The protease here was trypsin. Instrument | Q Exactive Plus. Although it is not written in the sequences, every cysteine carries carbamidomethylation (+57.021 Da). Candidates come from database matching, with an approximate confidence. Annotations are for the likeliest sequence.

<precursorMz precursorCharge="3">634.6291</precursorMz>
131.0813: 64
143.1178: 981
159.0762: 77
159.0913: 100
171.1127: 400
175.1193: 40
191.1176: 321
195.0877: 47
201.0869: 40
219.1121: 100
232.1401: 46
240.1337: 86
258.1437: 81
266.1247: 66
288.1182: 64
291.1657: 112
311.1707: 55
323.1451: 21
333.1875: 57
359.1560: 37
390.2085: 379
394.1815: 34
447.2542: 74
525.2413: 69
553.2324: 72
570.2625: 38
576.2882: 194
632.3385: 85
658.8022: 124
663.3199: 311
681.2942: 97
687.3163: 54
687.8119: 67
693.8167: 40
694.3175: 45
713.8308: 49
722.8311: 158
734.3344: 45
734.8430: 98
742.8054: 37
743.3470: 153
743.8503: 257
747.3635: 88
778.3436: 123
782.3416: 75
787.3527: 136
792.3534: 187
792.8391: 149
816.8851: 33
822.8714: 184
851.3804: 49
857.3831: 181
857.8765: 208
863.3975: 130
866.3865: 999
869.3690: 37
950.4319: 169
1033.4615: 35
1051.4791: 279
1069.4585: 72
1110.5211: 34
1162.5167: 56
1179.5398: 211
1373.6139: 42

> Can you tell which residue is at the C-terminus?
Arginine (R).

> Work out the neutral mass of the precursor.
1900.865 Da, found by subtracting 1.00728 from the m/z and multiplying the difference by 3.

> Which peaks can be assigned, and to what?
175.1193 y1
232.1401 y2
333.1875 y3
390.2085 y4
576.2882 y5
663.3199 y6
863.3975 y8
950.4319 y9
1051.4791 y10
1179.5398 y11
658.8022 y12(2+)
1373.6139 y13
687.3163 y13(2+)
722.8311 y14(2+)
787.3527 y15(2+)
822.8714 y16(2+)
866.3865 y17(2+)
171.1127 b2
258.1437 b3
1110.5211 b12
1033.4615 y10-H2O
1162.5167 y11-NH3
713.8308 y14-H2O(2+)
778.3436 y15-H2O(2+)
857.3831 y17-H2O(2+)
857.8765 y17-NH3(2+)
240.1337 b3-H2O
311.1707 b4-H2O
143.1178 a2
131.0813 int. SA-CO
159.0762 int. SA
195.0877 int. GH
201.0869 int. AE
266.1247 int. HQ
288.1182 int. SAE
323.1451 int. GHQ
359.1560 int. SAEA
394.1815 int. AGHQ
159.0913 imm(W)
687.8119 y13(2+)+i

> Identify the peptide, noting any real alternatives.
AVSAEAGHQTSAESWGTGR
Match probability: 0.99
Close rivals: none

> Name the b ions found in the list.
b2, b3 and b12.